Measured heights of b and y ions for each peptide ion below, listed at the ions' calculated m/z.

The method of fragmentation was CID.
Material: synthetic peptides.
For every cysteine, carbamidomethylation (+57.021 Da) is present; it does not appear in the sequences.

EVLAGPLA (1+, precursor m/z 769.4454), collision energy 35
(300.192,360) = y3; (342.202,40) = b3; (357.213,699) = y4; (413.239,60) = b4; (428.250,869) = y5; (470.261,330) = b5; (541.334,789) = y6; (567.314,150) = b6;
(640.403,10) = y7; (680.398,999) = b7

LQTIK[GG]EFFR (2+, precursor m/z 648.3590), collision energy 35
(242.150,270) = b2; (322.187,170) = y2; (343.198,110) = b3; (420.722,50) = y5 2+; (456.282,40) = b4; (469.256,190) = y3; (477.264,619) = y6 2+; (527.788,270) = y7 2+;
(561.303,30) = b8 2+; (591.817,300) = y8 2+; (598.298,270) = y4; (698.420,120) = b5; (827.462,140) = b6; (840.436,539) = y5; (953.520,280) = y6; (974.531,110) = b7;
(1054.568,999) = y7; (1121.599,210) = b8

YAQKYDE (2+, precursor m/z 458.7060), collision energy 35
(148.060,100) = y1; (235.108,490) = b2; (263.087,70) = y2; (327.666,10) = b5 2+; (341.656,50) = y5 2+; (363.166,110) = b3; (377.174,20) = y6 2+; (385.179,140) = b6 2+;
(426.151,110) = y3; (491.261,40) = b4; (554.246,280) = y4; (654.325,90) = b5; (682.304,999) = y5; (753.341,190) = y6; (769.352,290) = b6

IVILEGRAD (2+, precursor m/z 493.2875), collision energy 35
(205.082,40) = y2; (213.160,400) = b2; (326.244,240) = b3; (361.183,40) = y3; (387.211,220) = y7 2+; (391.250,60) = b7 2+; (418.204,500) = y4; (426.769,410) = b8 2+;
(436.745,80) = y8 2+; (439.328,240) = b4; (547.247,480) = y5; (568.370,240) = b5; (625.392,60) = b6; (660.331,519) = y6; (773.415,999) = y7; (781.493,90) = b7;
(852.530,70) = b8; (872.484,30) = y8

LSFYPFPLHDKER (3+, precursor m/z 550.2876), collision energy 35
(201.123,60) = b2; (348.192,30) = b3; (447.743,30) = y7 2+; (511.255,90) = b4; (521.277,10) = y8 2+; (569.804,519) = y9 2+; (651.336,300) = y10 2+; (673.351,20) = b11 2+;
(724.870,999) = y11 2+; (768.386,260) = y12 2+; (894.479,10) = y7

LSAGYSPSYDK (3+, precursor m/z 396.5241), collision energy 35
(201.123,555) = b2; (305.148,259) = y5 2+; (329.182,74) = b4; (348.664,74) = y6 2+; (430.195,37) = y7 2+; (458.706,37) = y8 2+; (492.245,259) = b5; (494.225,999) = y9 2+;
(512.235,74) = y4; (537.741,222) = y10 2+; (579.277,111) = b6; (609.288,222) = y5; (696.320,74) = y6

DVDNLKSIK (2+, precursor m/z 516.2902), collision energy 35
(147.113,20) = y1; (215.103,210) = b2; (260.197,60) = y2; (330.130,300) = b3; (347.229,280) = y3; (351.729,30) = y6 2+; (386.695,20) = b7 2+; (409.243,200) = y7 2+;
(443.237,130) = b8 2+; (444.173,30) = b4; (458.777,280) = y8 2+; (475.324,10) = y4; (557.257,10) = b5; (685.352,120) = b6; (702.451,260) = y6; (772.384,60) = b7;
(817.478,999) = y7; (885.468,150) = b8

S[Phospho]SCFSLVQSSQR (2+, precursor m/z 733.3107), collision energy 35
(303.178,50) = y2; (390.210,220) = y3; (415.068,180) = b3; (477.242,639) = y4; (562.137,110) = b4; (605.300,999) = y5; (606.296,430) = y10 2+; (649.169,50) = b5;
(649.812,30) = y11 2+; (704.369,639) = y6; (762.253,50) = b6; (817.453,220) = y7; (861.321,160) = b7; (904.485,430) = y8; (989.380,100) = b8; (1051.553,270) = y9;
(1076.412,50) = b9; (1211.584,10) = y10; (1291.502,20) = b11

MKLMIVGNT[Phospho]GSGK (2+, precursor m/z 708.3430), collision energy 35
(260.143,160) = b2; (291.166,20) = y3; (348.188,210) = y4; (350.637,10) = y7 2+; (358.714,40) = b6 2+; (373.227,230) = b3; (400.171,20) = y8 2+; (444.246,20) = b8 2+;
(504.267,240) = b4; (522.233,20) = y10 2+; (529.202,50) = y5; (578.775,10) = y11 2+; (606.779,20) = b11 2+; (617.351,470) = b5; (635.290,30) = b12 2+; (643.245,240) = y6;
(700.266,999) = y7; (716.420,330) = b6; (773.441,80) = b7; (799.335,779) = y8; (887.484,50) = b8; (912.419,390) = y9; (1043.459,370) = y10; (1068.498,60) = b9;
(1156.543,390) = y11; (1212.552,30) = b11; (1269.573,40) = b12; (1284.638,10) = y12

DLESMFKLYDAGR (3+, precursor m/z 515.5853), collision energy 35
(229.118,140) = b2; (291.138,50) = y5 2+; (303.178,40) = y3; (347.680,30) = y6 2+; (358.161,60) = b3; (411.727,30) = y7 2+; (418.204,140) = y4; (426.202,50) = b7 2+;
(445.193,20) = b4; (482.744,40) = b8 2+; (485.261,160) = y8 2+; (550.781,100) = y9 2+; (564.276,80) = b9 2+; (576.233,20) = b5; (581.268,90) = y5; (594.298,470) = y10 2+;
(621.789,40) = b10 2+; (657.308,10) = b11 2+; (658.819,999) = y11 2+; (694.352,50) = y6; (723.302,20) = b6; (851.397,20) = b7; (964.481,50) = b8

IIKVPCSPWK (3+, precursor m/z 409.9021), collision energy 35
(227.175,70) = b2; (356.215,20) = b6 2+; (387.684,30) = y6 2+; (399.731,20) = b7 2+; (430.245,40) = y3; (437.218,10) = y7 2+; (501.266,999) = y8 2+; (517.277,30) = y4;
(557.807,280) = y9 2+; (774.360,90) = y6; (873.429,30) = y7

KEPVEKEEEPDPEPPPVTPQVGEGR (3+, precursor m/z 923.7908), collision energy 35
(520.280,40) = y10 2+; (568.807,130) = y11 2+; (617.333,999) = y12 2+; (655.809,70) = b11 2+; (730.381,120) = y14 2+; (742.384,90) = y7; (768.857,110) = b13 2+; (817.383,50) = b14 2+;
(836.420,70) = y16 2+; (843.432,50) = y8; (865.910,10) = b15 2+; (900.942,10) = y17 2+; (942.500,10) = y9; (963.970,20) = b17 2+; (969.489,10) = b8; (1014.494,30) = b18 2+;
(1039.553,110) = y10; (1098.531,40) = b9; (1136.606,70) = y11; (1233.659,110) = y12; (1256.614,100) = y23 2+; (1269.616,10) = b23 2+; (1310.611,170) = b11; (1321.135,20) = y24 2+;
(1459.754,40) = y14; (1536.706,220) = b13